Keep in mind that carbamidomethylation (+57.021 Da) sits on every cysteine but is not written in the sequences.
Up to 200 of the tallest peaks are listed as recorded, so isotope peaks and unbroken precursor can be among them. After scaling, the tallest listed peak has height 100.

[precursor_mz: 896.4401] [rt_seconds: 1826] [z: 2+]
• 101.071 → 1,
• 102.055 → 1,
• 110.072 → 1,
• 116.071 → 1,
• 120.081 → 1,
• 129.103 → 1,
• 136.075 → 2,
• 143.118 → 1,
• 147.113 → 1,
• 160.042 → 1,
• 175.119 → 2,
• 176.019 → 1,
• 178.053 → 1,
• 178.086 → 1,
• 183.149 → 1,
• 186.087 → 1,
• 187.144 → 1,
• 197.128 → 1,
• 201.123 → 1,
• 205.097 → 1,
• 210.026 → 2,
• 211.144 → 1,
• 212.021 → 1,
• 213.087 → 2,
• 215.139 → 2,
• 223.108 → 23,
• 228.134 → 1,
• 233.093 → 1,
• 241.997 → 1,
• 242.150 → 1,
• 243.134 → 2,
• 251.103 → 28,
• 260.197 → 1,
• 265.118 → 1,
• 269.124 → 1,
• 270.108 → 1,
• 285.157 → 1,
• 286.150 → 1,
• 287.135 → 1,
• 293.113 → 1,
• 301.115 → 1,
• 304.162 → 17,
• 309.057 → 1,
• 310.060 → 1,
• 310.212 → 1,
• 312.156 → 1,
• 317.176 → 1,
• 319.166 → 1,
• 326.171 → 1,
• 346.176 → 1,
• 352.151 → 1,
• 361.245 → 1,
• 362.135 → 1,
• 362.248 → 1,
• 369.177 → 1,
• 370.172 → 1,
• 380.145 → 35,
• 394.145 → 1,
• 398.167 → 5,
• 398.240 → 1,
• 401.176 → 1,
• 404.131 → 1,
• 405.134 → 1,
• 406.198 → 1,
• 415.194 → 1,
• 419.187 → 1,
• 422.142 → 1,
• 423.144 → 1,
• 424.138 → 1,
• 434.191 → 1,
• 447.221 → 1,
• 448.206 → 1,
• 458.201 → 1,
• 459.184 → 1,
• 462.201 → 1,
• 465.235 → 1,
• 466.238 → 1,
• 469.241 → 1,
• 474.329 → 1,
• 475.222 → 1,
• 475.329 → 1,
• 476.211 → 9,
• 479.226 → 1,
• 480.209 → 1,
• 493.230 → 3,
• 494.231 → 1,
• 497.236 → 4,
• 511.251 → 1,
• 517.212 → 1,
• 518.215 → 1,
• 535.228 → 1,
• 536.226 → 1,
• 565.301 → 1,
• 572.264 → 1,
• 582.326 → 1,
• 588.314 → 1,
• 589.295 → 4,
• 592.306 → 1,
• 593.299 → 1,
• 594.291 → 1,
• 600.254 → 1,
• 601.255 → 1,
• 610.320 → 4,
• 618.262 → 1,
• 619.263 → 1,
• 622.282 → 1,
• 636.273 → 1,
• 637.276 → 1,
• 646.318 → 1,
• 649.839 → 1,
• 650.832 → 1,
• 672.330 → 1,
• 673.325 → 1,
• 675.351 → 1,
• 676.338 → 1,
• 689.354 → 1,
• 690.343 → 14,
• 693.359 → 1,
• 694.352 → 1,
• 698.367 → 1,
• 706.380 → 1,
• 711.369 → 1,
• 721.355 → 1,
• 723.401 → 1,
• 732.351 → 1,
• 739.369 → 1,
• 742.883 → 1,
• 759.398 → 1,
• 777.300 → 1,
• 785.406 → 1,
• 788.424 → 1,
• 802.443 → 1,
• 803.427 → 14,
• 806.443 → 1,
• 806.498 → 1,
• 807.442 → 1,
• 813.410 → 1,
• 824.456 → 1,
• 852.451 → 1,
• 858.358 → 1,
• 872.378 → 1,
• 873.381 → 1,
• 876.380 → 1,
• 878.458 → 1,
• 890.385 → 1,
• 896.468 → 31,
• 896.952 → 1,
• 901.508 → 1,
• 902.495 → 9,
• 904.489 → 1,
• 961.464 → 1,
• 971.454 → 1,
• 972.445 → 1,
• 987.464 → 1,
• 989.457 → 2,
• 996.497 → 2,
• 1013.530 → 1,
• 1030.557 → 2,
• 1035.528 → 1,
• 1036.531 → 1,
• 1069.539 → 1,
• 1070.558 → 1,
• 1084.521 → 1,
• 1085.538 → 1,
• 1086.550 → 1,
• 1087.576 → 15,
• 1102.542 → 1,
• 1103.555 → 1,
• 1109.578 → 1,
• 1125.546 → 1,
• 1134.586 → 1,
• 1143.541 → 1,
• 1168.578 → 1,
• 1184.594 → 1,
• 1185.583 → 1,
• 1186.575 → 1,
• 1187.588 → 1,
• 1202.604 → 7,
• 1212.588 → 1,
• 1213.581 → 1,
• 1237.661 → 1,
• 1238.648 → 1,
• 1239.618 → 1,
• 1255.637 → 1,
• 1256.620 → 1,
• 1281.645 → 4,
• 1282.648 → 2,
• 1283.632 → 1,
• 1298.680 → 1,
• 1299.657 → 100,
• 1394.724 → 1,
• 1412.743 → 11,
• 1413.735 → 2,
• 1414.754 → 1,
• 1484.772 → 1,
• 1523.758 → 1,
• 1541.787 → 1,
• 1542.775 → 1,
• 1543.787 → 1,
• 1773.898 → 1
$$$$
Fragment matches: 175.119 -> y1, 304.162 -> y2, 419.187 -> y3, 476.211 -> y4, 589.295 -> y5, 690.343 -> y6, 803.427 -> y7, 902.495 -> y8, 1030.557 -> y9, 1087.576 -> y10, 1202.604 -> y11, 1299.657 -> y12, 1412.743 -> y13, 1541.787 -> y14, 251.103 -> b2, 380.145 -> b3, 493.230 -> b4, 890.385 -> b8, 989.457 -> b9, 1102.542 -> b10, 286.150 -> y2-H2O, 287.135 -> y2-NH3, 401.176 -> y3-H2O, 458.201 -> y4-H2O, 459.184 -> y4-NH3, 672.330 -> y6-H2O, 1013.530 -> y9-NH3, 1070.558 -> y10-NH3, 1184.594 -> y11-H2O, 1281.645 -> y12-H2O, 1394.724 -> y13-H2O, 698.367 -> y13-NH3++, 233.093 -> b2-H2O, 362.135 -> b3-H2O, 475.222 -> b4-H2O, 872.378 -> b8-H2O, 971.454 -> b9-H2O, 1185.583 -> b11-H2O, 223.108 -> a2, 352.151 -> a3, 465.235 -> a4, 961.464 -> a9, 183.149 -> int. LP-CO, 186.087 -> int. GQ, 187.144 -> int. IT-CO, 197.128 -> int. IT-H2O, 211.144 -> int. LP, 213.087 -> int. PD, 215.139 -> int. IT, 228.134 -> int. QV, 243.134 -> int. EL, 265.118 -> int. YE-CO, 270.108 -> int. PDG, 285.157 -> int. GQV, 293.113 -> int. YE, 301.115 -> int. DGQ, 326.171 -> int. LPD, 398.167 -> int. PDGQ, 398.240 -> int. GQVI, 406.198 -> int. YEL, 497.236 -> int. PDGQV, 610.320 -> int. PDGQVI, 101.071 -> Imm-Q, 102.055 -> Imm-E, 136.075 -> Imm-Y, 466.238 -> a4 iso1, 494.231 -> b4 iso1, 873.381 -> b8-H2O iso1, 1103.555 -> b10 iso1, 1282.648 -> y12-H2O iso1, 1413.735 -> y13 iso1
Rank 1: SYELPDGQVITIGDER, high
PTMs: none
Theoretical neutral mass: 1790.8687 Da
Error: -1.7 ppm
Matched intensity: 79%
Protein: Actin subfamily protein (ACA1_151070, L8H0N8)
Residues: 69-84
Neutral mass: 1790.866 Da
Stretches of unproven order: S1-Y2

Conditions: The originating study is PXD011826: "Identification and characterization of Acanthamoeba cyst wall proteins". Source organism: Acanthamoeba castellanii str. Neff. Experimental condition: strain: Neff; material: purified mature cyst walls. The protein sample was treated with trypsin for digestion.